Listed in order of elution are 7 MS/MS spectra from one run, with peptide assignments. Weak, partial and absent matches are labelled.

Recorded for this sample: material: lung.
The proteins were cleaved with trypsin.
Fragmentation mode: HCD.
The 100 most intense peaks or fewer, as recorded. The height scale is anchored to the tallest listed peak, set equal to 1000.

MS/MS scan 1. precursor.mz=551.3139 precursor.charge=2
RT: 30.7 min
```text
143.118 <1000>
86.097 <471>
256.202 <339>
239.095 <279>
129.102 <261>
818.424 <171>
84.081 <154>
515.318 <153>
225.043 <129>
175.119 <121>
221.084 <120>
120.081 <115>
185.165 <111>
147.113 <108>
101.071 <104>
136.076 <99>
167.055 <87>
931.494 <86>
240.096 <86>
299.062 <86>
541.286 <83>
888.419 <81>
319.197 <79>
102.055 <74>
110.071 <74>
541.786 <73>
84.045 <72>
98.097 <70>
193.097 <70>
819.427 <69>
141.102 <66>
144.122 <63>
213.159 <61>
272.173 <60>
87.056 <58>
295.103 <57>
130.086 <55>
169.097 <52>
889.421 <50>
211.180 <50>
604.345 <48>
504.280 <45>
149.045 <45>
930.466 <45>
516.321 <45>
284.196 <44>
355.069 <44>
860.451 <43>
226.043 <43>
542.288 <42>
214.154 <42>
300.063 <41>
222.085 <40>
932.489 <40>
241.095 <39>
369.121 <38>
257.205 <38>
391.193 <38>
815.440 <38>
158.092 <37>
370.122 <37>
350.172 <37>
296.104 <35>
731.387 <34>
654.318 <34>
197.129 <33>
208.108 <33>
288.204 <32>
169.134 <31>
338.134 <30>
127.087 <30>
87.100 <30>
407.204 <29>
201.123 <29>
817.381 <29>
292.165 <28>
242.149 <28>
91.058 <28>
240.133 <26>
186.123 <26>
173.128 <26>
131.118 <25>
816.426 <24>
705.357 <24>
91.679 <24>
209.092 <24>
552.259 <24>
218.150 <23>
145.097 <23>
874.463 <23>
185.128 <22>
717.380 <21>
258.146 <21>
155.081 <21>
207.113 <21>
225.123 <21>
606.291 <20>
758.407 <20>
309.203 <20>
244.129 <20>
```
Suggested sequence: [+57.0215]-LLSTDPVTAK
Assignment confidence: 75%
Runners-up: another sequence or form 25%
Fragment assignments:
y1 147.113
y2 218.150
y3 319.197
y5 515.318
y7 731.387
y8 818.424
b2 284.196
y1-H2O 129.102
y1-NH3 130.086
y2-NH3 201.123
a1 143.118
a2 256.202
Imm-K-NH3 84.081
Imm-L/I 86.097
Imm-L/I isotope 87.100
a1 isotope 144.122
a2 isotope 257.205
y5 isotope 516.321
y8 isotope 819.427

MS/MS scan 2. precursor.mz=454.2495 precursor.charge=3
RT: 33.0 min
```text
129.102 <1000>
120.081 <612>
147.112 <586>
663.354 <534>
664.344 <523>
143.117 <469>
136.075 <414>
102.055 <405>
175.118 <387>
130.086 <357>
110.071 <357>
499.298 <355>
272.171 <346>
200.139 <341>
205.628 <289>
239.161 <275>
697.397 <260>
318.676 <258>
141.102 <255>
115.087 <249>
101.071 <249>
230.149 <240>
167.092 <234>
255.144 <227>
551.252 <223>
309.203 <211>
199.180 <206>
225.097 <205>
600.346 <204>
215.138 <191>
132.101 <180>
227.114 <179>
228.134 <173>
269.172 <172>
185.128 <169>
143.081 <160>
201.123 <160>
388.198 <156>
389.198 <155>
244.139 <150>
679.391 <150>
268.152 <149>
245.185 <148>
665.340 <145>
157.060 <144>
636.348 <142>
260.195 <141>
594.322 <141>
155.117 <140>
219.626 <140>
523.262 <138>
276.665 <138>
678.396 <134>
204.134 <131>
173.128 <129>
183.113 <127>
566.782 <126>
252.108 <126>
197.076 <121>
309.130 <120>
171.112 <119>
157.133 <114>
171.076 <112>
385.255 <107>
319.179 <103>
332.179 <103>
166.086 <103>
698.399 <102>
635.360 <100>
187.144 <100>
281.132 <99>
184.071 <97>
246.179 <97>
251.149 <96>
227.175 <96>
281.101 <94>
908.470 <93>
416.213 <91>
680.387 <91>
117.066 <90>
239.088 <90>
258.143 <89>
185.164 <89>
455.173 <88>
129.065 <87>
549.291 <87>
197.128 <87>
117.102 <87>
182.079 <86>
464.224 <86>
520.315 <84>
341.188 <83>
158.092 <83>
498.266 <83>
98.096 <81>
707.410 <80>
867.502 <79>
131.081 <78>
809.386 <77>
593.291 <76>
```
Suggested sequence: [+57.0215]-LEGHGLPTNLPR
Assignment confidence: 50%
Runners-up: LEGH[+57.0215]GLPTNLPR 20%; another sequence or form 30%
Fragment assignments (top candidate):
y1 175.118
y2 272.171
y3 385.255
y4 499.298
y5 600.346
y6 697.397
y8 867.502
b1 171.112
b5 551.252
b6 664.344
y1-NH3 158.092
y2-NH3 255.144
y6-H2O 679.391
a1 143.117
a5 523.262
a6 636.348
internal GHG 252.108
Imm-E 102.055
Imm-H 110.071
y6 isotope 698.399

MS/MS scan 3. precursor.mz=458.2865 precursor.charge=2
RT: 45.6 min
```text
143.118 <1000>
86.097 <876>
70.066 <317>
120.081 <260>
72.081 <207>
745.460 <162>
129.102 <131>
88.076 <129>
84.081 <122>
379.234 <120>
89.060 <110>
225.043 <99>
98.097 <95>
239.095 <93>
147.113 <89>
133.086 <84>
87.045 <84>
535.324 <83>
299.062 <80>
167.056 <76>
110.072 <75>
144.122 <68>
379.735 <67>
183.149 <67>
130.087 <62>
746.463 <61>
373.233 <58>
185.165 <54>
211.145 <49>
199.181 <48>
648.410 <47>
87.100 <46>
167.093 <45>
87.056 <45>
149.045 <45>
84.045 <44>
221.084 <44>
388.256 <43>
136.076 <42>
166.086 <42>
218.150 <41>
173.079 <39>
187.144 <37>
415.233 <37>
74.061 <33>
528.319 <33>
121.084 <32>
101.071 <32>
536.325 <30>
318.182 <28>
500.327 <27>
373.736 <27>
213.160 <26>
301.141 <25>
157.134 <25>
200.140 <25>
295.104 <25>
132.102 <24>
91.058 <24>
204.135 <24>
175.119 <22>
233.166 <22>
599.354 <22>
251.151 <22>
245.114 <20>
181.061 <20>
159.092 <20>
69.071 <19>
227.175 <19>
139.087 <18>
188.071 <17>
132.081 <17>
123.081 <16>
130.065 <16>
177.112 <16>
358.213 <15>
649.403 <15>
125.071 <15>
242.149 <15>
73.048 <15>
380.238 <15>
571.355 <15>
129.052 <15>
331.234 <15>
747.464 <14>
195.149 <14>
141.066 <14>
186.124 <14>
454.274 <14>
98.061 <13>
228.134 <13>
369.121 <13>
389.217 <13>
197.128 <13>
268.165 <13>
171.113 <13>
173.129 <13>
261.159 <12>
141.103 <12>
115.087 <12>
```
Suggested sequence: [+57.0215]-LPLFGLAK
Assignment confidence: 75%
Runners-up: another sequence or form 25%
Fragment assignments:
y1 147.113
y2 218.150
y3 331.234
y4 388.256
y5 535.324
y6 648.410
y7 745.460
y7(2+) 373.233
b1 171.113
b2 268.165
b4 528.319
y1-H2O 129.102
y1-NH3 130.087
y2-H2O 200.140
a1 143.118
a4 500.327
internal PL-CO 183.149
internal PL 211.145
internal LF-CO 233.166
internal GLA 242.149
internal LF 261.159
internal LFG 318.182
internal PLF 358.213
internal FGLA 389.217
internal PLFG 415.233
internal PLFGLA 599.354
Imm-P 70.066
Imm-K-NH3 84.081
Imm-L/I 86.097
Imm-F 120.081
Imm-L/I isotope 87.100
Imm-F isotope 121.084
a1 isotope 144.122
y7(2+) isotope 373.736
y5 isotope 536.325
y7 isotope 746.463
y7 2nd isotope 747.464

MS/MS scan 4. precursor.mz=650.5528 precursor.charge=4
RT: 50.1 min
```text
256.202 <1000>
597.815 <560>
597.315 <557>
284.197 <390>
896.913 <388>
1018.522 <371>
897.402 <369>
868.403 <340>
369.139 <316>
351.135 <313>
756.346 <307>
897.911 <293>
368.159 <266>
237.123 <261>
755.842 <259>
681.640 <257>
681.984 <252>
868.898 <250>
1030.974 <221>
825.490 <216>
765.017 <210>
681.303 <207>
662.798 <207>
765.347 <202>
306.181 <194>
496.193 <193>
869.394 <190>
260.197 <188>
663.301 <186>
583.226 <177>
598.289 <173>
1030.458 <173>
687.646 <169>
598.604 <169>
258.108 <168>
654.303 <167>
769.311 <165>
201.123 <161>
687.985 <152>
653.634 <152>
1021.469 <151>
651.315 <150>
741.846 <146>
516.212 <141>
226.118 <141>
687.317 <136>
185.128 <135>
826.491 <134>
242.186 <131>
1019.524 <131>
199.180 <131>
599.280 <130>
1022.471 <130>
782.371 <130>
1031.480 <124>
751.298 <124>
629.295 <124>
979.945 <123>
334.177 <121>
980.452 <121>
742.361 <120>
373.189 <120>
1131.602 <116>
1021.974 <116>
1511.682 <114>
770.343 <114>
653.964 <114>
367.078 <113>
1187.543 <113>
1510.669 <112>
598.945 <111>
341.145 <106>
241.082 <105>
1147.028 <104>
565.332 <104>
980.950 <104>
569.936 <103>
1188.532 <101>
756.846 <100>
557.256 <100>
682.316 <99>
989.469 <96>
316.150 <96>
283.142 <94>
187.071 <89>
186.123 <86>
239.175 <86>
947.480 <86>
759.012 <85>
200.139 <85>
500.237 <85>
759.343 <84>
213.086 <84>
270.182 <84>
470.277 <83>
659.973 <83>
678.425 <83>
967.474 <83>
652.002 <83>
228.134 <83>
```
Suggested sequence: DGWHSWPIAHHWPQGPSTVDAAF
Assignment confidence: 90%
PTMs: none; Theoretical neutral mass: 2598.1829 Da; Cleavages seen: 9 of 22; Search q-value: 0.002
Fragment assignments:
y2 237.123
b4 496.193
b5 583.226
b6 769.311
b10 1187.543
b11(2+) 662.798
b12 1510.669
b12(2+) 755.842
b14(2+) 868.403
b15(2+) 896.913
b15(3+) 598.289
b6-H2O 751.298
b17-H2O(2+) 979.945
b18-H2O(2+) 1030.458
b18-NH3(2+) 1030.974
b11(2+) isotope 663.301
b12(2+) isotope 756.346
b12(2+) 2nd isotope 756.846
b14(2+) isotope 868.898
b14(2+) 2nd isotope 869.394
b17-H2O(2+) isotope 980.452
b17-H2O(2+) 2nd isotope 980.950
b18-NH3(2+) isotope 1031.480
b12 isotope 1511.682

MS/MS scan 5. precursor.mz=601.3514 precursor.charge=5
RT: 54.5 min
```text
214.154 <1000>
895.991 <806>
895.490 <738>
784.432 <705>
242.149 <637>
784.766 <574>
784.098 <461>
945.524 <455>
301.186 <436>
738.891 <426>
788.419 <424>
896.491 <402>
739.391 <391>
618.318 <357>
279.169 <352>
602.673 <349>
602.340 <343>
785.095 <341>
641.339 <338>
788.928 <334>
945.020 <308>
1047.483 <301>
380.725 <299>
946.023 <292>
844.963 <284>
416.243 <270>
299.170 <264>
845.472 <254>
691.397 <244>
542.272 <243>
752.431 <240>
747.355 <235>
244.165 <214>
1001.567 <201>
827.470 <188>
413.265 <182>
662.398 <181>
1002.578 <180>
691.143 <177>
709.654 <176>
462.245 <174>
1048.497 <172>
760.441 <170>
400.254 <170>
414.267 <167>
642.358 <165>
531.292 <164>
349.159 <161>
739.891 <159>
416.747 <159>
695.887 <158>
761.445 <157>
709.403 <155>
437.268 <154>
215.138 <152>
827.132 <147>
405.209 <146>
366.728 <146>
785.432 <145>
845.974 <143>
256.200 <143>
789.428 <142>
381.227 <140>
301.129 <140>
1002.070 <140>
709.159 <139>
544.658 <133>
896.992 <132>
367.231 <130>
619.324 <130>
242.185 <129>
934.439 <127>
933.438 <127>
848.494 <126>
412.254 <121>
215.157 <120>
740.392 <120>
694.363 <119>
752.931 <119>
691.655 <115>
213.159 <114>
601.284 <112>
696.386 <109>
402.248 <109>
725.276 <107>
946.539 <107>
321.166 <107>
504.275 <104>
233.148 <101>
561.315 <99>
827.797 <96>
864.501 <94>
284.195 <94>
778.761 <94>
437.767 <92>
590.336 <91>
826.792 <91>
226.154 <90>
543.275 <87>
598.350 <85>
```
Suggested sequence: [+57.0215]-LAGLLKPGGHLVTLVTLRFQHYMVGPK
Assignment confidence: 65%
Runners-up: another sequence or form 35%
Fragment assignments:
y2 244.165
y3 301.186
y4 400.254
y5 531.292
y6 694.363
y12(2+) 738.891
y13(2+) 788.419
y14(2+) 844.963
y15(2+) 895.490
y16(2+) 945.020
y17(2+) 1001.567
y21(3+) 784.098
y22(3+) 826.792
b2 242.149
b3 299.170
b4 412.254
y2-H2O 226.154
a2 214.154
internal GLL 284.195
internal PGGH 349.159
internal PGGHL 462.245
internal PGGHLV 561.315
a2 isotope 215.157
y12(2+) isotope 739.391
y12(2+) 2nd isotope 739.891
y12(2+) 3rd isotope 740.392
y21(3+) isotope 784.432
y21(3+) 2nd isotope 784.766
y21(3+) 3rd isotope 785.095
y13(2+) isotope 788.928
y13(2+) 2nd isotope 789.428
y22(3+) isotope 827.132
y22(3+) 2nd isotope 827.470
y22(3+) 3rd isotope 827.797
y14(2+) isotope 845.472
y14(2+) 2nd isotope 845.974
y15(2+) isotope 895.991
y15(2+) 2nd isotope 896.491
y15(2+) 3rd isotope 896.992
y16(2+) isotope 945.524
y16(2+) 2nd isotope 946.023
y17(2+) isotope 1002.070
y17(2+) 2nd isotope 1002.578

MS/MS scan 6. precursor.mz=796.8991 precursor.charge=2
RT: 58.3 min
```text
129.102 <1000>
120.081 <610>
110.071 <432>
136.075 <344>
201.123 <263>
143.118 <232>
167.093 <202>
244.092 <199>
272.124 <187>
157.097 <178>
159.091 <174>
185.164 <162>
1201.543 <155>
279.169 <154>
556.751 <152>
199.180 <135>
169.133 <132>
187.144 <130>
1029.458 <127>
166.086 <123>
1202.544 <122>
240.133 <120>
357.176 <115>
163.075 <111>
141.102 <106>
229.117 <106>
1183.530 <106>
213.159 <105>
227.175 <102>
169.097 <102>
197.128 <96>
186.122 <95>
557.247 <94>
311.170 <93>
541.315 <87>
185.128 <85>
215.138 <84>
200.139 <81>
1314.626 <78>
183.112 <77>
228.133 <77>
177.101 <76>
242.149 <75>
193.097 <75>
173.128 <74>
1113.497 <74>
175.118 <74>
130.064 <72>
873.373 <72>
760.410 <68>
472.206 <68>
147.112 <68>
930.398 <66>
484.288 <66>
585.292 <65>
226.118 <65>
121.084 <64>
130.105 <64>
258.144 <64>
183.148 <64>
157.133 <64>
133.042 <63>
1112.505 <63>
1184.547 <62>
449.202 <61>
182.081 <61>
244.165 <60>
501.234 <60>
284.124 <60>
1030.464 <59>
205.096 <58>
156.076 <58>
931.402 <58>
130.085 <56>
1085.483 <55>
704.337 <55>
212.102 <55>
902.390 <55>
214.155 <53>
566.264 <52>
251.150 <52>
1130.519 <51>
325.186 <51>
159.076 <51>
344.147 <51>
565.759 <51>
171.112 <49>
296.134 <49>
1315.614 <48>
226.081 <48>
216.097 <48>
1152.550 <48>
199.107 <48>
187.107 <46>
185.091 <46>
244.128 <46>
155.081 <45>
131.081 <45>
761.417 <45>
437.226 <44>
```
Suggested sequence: WIHC[+57.0215]FEGVTAIIF
Assignment confidence: 95%
PTMs: carbamidomethylation on C4; Theoretical neutral mass: 1591.7857 Da; Cleavages seen: 8 of 12; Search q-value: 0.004
Fragment assignments:
y1 166.086
y2 279.169
b3 437.226
b6 873.373
b7 930.398
b8 1029.458
b9(2+) 565.759
b10 1201.543
b11 1314.626
b9-H2O 1112.505
b9-H2O(2+) 556.751
b10-H2O 1183.530
a7 902.390
internal GVT-H2O 240.133
internal GVT 258.144
Imm-H 110.071
Imm-F 120.081
Imm-C(cam) 133.042
Imm-W 159.091
Imm-F isotope 121.084
b9-H2O(2+) isotope 557.247
b9(2+) isotope 566.264
b7 isotope 931.402
b8 isotope 1030.464
b10 isotope 1202.544

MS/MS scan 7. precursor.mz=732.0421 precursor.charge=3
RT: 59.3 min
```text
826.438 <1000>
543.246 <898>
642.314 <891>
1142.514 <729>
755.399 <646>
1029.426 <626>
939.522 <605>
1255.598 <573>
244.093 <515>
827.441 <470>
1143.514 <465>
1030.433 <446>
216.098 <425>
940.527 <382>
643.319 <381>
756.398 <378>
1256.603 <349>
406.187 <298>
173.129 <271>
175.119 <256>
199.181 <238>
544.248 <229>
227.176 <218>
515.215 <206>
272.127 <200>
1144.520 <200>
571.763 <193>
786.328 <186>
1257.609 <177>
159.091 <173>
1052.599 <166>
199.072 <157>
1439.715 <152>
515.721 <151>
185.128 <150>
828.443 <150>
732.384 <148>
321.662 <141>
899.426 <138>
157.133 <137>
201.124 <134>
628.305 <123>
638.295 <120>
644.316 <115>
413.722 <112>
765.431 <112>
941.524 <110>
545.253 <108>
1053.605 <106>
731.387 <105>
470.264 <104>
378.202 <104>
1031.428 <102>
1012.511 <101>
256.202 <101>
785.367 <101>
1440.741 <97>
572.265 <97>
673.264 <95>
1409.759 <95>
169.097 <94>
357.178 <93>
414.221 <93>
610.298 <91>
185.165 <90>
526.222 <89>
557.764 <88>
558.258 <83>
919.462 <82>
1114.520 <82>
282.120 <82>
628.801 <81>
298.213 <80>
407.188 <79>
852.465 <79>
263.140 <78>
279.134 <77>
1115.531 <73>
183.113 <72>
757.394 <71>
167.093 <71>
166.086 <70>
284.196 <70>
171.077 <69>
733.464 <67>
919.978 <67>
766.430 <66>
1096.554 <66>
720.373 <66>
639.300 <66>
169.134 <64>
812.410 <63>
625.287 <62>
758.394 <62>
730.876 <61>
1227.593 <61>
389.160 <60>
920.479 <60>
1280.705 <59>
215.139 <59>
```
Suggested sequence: [+57.0215]-GELSGHFEDLLLAIVHC[+57.0215]AR
Assignment confidence: 60%
Runners-up: GE[+57.0215]LSGHFEDLLLAIVHC[+57.0215]AR 5%; another sequence or form 35%
Fragment assignments (top candidate):
y1 175.119
y3 406.187
y4 543.246
y4(2+) 272.127
y5 642.314
y5(2+) 321.662
y6 755.399
y6(2+) 378.202
y7 826.438
y7(2+) 413.722
y8 939.522
y8(2+) 470.264
y9 1052.599
y11 1280.705
y12 1409.759
b2 244.093
b3 357.178
b6 638.295
b9 1029.426
b9(2+) 515.215
b10 1142.514
b10(2+) 571.763
b11 1255.598
b11(2+) 628.305
b13 1439.715
y3-NH3 389.160
y4-NH3 526.222
y5-NH3 625.287
a2 216.098
a6 610.298
a10 1114.520
internal LA-CO 157.133
internal LS-CO 173.129
internal LS-H2O 183.113
internal LA 185.128
internal LL-CO 199.181
internal LS 201.124
internal LL 227.176
internal SGH 282.120
internal AIV 284.196
internal LLA 298.213
y3 isotope 407.188
y7(2+) isotope 414.221
b9(2+) isotope 515.721
y4 isotope 544.248
y4 2nd isotope 545.253
b10(2+) isotope 572.265
b11(2+) isotope 628.801
b6 isotope 639.300
y5 isotope 643.319
y6 isotope 756.398
y7 isotope 827.441
y7 2nd isotope 828.443
y8 isotope 940.527
y8 2nd isotope 941.524
b9 isotope 1030.433
b9 2nd isotope 1031.428
y9 isotope 1053.605
a10 isotope 1115.531
b10 isotope 1143.514
b10 2nd isotope 1144.520
b11 isotope 1256.603
b11 2nd isotope 1257.609